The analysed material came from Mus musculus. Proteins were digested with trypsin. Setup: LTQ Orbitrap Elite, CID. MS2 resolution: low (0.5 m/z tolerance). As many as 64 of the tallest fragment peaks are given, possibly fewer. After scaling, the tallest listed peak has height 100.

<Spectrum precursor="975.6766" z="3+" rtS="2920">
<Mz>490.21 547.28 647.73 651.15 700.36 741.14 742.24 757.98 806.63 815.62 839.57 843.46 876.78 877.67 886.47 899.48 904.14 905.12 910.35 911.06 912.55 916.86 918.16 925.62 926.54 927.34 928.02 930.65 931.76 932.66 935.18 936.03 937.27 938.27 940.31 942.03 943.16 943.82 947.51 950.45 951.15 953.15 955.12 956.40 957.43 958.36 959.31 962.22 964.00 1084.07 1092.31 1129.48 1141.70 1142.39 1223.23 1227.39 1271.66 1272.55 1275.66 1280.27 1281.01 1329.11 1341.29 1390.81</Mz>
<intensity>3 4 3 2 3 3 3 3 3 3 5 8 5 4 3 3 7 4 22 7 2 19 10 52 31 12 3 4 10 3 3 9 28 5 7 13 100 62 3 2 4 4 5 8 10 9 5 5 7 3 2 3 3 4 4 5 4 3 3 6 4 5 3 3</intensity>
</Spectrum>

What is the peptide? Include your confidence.
MHDGELEQEEDDEKS[Phospho]DS[Phospho]EDGDLDK (99%)

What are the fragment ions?
y4 490.21, y5 547.28, y21²⁺ 1271.66, y22²⁺ 1329.11, b14²⁺ 843.46, y10-H3PO4 1142.39, y12-H3PO4²⁺ 700.36, y13-H3PO4²⁺ 757.98, y19-H3PO4²⁺ 1129.48, b23-H3PO4²⁺ 1341.29, parent-H3PO4³⁺ 943.16

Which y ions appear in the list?
y4, y5, y21 and y22.